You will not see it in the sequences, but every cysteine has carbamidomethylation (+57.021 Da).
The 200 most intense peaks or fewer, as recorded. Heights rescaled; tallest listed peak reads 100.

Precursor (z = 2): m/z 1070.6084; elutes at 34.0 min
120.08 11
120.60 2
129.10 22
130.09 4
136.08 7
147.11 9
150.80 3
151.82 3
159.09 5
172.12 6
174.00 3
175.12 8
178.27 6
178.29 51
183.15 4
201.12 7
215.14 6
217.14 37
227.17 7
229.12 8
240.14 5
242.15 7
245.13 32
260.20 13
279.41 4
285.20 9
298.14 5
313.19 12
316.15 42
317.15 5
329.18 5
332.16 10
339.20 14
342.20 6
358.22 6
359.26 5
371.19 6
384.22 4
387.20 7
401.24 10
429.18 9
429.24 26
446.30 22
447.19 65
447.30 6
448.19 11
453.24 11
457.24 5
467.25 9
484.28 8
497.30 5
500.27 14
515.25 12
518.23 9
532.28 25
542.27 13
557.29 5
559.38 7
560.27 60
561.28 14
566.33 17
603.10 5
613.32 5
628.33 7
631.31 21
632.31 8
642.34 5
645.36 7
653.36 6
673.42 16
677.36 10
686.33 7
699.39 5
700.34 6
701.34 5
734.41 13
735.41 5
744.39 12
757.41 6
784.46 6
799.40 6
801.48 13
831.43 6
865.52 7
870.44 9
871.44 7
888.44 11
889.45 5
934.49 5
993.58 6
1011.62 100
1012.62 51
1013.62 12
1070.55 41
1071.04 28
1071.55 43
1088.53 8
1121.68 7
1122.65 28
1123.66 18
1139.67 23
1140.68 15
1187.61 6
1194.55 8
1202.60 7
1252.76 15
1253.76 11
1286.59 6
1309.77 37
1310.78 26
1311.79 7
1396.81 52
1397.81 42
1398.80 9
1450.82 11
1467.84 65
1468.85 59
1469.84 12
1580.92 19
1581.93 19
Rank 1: MISDLIASGIQPLQNLSVLK
How sure: almost certain, 99%
Modifications: none; Molecular formula: C95H166N24O29S; Precursor mass error: +2.3 ppm; Source protein: Maleylacetoacetate isomerase (Gstz1, Q9WVL0); Species: Mus musculus; Neutral mass: 2139.202 Da; Stretches of unproven order: M1-I2, P12-L13
Fragment matches: 129.10 (y1-H2O), 130.09 (y1-NH3), 147.11 (y1), 201.12 (internal IS), 217.14 (a2), 227.17 (internal LI), 229.12 (internal DL), 242.15 (internal IQ), 245.13 (b2), 260.20 (y2), 298.14 (internal ISD-H2O), 316.15 (internal ISD), 317.15 (internal ISD isotope), 329.18 (internal IASG), 332.16 (b3), 339.20 (internal IQP), 342.20 (internal DLI), 359.26 (y3), 429.18 (b4-H2O), 429.24 (internal ISDL), 446.30 (y4), 447.19 (b4), 447.30 (y4 isotope), 448.19 (b4 isotope), 453.24 (internal PLQN), 532.28 (a5), 542.27 (b5-H2O), 559.38 (y5), 560.27 (b5), 561.28 (b5 isotope), 566.33 (internal PLQNL), 653.36 (internal PLQNLS), 673.42 (y6), 744.39 (b7), 784.46 (y7-NH3), 801.48 (y7), 831.43 (b8), 870.44 (b9-H2O), 871.44 (b9-H2O isotope), 888.44 (b9), 889.45 (b9 isotope), 1011.62 (y9), 1012.62 (y9 isotope), 1013.62 (y9 2nd isotope), 1121.68 (y10-H2O), 1122.65 (y10-NH3), 1123.66 (y10-NH3 isotope), 1139.67 (y10), 1252.76 (y11), 1253.76 (y11 isotope), 1309.77 (y12), 1310.78 (y12 isotope), 1396.81 (y13), 1397.81 (y13 isotope), 1398.80 (y13 2nd isotope), 1450.82 (y14-NH3), 1467.84 (y14), 1468.85 (y14 isotope), 1580.92 (y15), 1581.93 (y15 isotope)

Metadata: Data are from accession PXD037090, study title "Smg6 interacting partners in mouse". The sample was taken from Mus musculus. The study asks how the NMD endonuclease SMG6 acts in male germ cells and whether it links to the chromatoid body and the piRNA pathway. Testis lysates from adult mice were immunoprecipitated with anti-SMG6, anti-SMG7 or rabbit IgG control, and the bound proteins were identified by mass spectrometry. Conditions of this sample: material: chromatoid body from testis; genotype: Smg6 germ-cell conditional knockout (Ngn3-Cre); extract: DDX4 immunoprecipitation (chromatoid body isolation). The proteins were cleaved with trypsin. Instrument used: LTQ Orbitrap Elite. Fragmentation used: HCD.